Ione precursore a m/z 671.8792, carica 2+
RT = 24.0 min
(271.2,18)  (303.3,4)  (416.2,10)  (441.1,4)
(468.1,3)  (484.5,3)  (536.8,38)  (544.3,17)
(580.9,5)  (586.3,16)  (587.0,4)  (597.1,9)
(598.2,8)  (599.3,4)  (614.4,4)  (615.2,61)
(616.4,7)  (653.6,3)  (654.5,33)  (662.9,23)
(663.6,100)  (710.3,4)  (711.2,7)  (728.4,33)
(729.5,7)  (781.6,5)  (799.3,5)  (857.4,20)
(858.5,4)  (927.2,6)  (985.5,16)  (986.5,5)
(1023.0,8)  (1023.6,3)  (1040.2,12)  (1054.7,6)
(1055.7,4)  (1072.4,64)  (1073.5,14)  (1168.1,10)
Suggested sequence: NGVSQEIAQLKR (firm, 99%)
Chemical formula: C56H99N19O19
Theoretical neutral mass: 1341.7365 Da
Precursor mass error: +5.5 ppm
Matched intensity: 66%
Bonds covered: 8 of 11
From protein: Serine--tRNA ligase (serS, A0A2T5IIC9)
Location: 53-64
Organism: Trichococcus patagoniensis
Labelled peaks:
1072.4,y9
615.2,b6 or y5
536.8,y9(2+)
728.4,y6
662.9,prec-18(2+)
857.4,y7
271.2,b3
544.3,y4
586.3,y10(2+)
985.5,y8
1073.5,y9 13C
1040.2,b10
416.2,y3
597.1,b6-18
729.5,y6 13C
1054.7,y9-18
927.2,b9
986.5,y8 13C
799.3,b8
303.3,y2
858.5,y7 13C
1055.7,y9-18 13C
710.3,b7-18
1023.6,b10-17
468.1,b5-18

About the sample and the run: The sample analysed here came from Trichococcus patagoniensis. Cleavage enzyme: trypsin. Acquisition: CID on LTQ Orbitrap. Low-resolution MS/MS; allow 0.5 m/z on fragment masses.